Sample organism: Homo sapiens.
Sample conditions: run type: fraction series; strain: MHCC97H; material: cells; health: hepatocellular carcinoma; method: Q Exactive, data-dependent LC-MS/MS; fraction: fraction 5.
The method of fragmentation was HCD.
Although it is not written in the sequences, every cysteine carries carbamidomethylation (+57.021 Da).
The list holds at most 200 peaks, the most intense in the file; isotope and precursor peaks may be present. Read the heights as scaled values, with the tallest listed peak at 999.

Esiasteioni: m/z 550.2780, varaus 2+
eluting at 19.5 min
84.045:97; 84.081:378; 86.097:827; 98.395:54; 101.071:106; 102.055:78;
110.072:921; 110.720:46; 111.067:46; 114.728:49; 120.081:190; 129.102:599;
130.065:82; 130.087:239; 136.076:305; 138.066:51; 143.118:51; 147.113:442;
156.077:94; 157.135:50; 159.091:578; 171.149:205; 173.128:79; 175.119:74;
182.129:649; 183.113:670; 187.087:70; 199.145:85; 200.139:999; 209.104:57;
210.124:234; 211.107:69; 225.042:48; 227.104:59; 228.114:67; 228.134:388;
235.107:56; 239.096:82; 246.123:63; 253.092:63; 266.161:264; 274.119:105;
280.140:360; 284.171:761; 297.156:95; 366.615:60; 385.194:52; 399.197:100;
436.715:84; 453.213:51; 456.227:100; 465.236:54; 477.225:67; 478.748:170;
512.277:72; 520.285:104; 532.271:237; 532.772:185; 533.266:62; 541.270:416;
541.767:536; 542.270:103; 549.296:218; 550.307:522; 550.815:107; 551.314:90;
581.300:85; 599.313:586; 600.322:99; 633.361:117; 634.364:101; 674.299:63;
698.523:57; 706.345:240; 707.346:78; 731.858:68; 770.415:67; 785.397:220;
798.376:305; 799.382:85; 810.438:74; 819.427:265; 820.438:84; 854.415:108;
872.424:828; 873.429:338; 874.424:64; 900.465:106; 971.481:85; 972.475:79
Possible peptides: {"QVSWSLDHK": "99%"}
Protein's organism: Homo sapiens
Precursor neutral mass: 1098.541 Da
Assigned peaks: 84.045 is immonium Q-NH3; 84.081 is immonium K-NH3; 86.097 is immonium L/I; 101.071 is a1; 110.072 is immonium H; 129.102 is y1-H2O; 130.087 is y1-NH3; 147.113 is y1; 159.091 is immonium W; 200.139 is a2; 210.124 is b2-H2O; 211.107 is b2-NH3; 228.134 is b2; 246.123 is int(SW-CO); 253.092 is int(DH); 266.161 is y2-H2O; 274.119 is int(SW); 284.171 is y2; 297.156 is b3-H2O; 399.197 is y3; 436.715 is y7 2+; 477.225 is b8 2+; 512.277 is y4; 541.270 is p-H2O 2+; 541.767 is p-NH3 2+; 542.270 is p-NH3 2+ iso1; 581.300 is y5-H2O; 599.313 is y5; 600.322 is y5 iso1; 785.397 is y6; 798.376 is b7-H2O; 799.382 is b7-H2O iso1; 854.415 is y7-H2O; 872.424 is y7; 873.429 is y7 iso1; 971.481 is y8; 972.475 is y8 iso1